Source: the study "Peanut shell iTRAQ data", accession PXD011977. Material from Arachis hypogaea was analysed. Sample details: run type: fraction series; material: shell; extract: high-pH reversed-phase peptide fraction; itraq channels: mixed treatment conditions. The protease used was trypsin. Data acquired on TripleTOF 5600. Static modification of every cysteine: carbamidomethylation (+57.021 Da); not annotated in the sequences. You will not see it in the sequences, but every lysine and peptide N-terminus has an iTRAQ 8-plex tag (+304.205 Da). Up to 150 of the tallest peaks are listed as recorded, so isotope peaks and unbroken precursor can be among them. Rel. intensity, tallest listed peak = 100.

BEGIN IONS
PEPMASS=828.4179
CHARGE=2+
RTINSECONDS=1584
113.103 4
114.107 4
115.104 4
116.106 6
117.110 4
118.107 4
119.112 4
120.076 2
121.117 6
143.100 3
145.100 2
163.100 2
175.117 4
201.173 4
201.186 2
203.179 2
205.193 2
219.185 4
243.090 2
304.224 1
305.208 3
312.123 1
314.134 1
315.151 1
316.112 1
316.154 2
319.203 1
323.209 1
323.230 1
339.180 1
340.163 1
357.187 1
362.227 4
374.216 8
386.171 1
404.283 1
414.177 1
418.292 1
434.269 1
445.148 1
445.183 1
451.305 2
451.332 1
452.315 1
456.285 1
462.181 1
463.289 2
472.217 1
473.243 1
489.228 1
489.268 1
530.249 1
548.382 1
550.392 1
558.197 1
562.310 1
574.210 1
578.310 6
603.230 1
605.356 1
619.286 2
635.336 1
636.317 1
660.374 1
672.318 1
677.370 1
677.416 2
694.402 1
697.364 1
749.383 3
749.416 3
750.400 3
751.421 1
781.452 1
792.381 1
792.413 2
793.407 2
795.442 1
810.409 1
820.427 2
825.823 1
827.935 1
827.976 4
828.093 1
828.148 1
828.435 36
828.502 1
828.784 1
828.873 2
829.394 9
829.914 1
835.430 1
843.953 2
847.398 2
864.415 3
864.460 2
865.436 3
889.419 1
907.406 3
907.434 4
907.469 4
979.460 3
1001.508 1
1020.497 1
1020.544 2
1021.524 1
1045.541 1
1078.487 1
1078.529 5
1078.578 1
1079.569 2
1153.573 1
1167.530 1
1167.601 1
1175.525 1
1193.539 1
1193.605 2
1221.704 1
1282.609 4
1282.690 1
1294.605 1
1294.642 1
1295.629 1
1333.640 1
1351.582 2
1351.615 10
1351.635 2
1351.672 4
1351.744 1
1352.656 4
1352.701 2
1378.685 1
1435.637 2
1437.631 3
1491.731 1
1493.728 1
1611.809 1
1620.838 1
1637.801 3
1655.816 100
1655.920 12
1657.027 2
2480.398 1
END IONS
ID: GTDVDDIFDQAR
Estimated confidence: confident, 99%
Other possibilities: none close
Modifications: only the fixed ones; Chemical formula: C63[13C]7H110N19[15N]O26; Calculated mass: 1654.8105 Da; Share of listed intensity explained: 46%; Backbone bonds with an ion: 10 of 11; Observed mass: 1654.821 Da
Marked peaks: 113.103 reporter; 114.107 reporter; 115.104 reporter; 116.106 reporter; 117.110 reporter; 118.107 reporter; 119.112 reporter; 121.117 reporter; 175.117 y1; 357.187 y3-17; 362.227 b1; 374.216 y3; 463.289 b2; 472.217 y4-17; 578.310 b3; 619.286 y5-17; 636.317 y5; 677.370 b4; 749.383 y6; 792.413 b5; 847.398 y7-17; 864.415 y7; 889.419 b6-18; 907.434 b6; 979.460 y8; 1078.529 y9; 1167.601 b8; 1175.525 y10-18; 1193.539 y10; 1282.609 b9; 1294.605 y11; 1655.816 p